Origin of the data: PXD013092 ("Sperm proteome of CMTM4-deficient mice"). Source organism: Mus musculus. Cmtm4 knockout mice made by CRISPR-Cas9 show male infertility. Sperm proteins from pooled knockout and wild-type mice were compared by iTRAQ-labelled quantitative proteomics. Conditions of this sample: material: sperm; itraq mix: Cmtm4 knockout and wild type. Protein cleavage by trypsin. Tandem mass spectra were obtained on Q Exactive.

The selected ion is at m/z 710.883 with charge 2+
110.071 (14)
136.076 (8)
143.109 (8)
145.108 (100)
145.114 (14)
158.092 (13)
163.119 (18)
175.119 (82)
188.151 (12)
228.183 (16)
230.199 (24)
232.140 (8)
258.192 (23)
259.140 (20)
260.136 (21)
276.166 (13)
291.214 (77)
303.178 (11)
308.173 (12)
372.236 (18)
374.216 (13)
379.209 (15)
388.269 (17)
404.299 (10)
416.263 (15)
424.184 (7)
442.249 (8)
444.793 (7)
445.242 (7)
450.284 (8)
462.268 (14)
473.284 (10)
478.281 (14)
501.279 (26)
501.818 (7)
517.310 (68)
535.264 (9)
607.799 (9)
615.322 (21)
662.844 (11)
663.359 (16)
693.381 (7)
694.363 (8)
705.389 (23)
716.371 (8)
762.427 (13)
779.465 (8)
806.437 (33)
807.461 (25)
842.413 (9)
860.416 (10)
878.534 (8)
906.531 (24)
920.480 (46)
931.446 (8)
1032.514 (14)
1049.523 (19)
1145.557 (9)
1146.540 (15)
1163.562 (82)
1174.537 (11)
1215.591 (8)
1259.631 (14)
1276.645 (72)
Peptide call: [iTRAQ4plex]-INENTGSVSVTR
Probability correct: 90%
PTMs: an iTRAQ 4-plex tag on the N-terminus; Formula: C55[13C]3H101N18[15N]O22; Monoisotopic mass: 1419.7440 Da; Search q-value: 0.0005; Order not shown by the fragments: G6-S7, S9-V10
Assignments: y1 175.119, y2 276.166, y4 462.268, y7 705.389, y8 806.437, y9 920.480, y10 1049.523, y11 1163.562, b1 258.192, b2 372.236, b3 501.279, b4 615.322, b5 716.371, b7 860.416, y1-NH3 158.092, y2-NH3 259.140, y4-NH3 445.242, y11-H2O 1145.557, y11-NH3 1146.540, b7-H2O 842.413, a1 230.199, a3 473.284, whole tag 145.108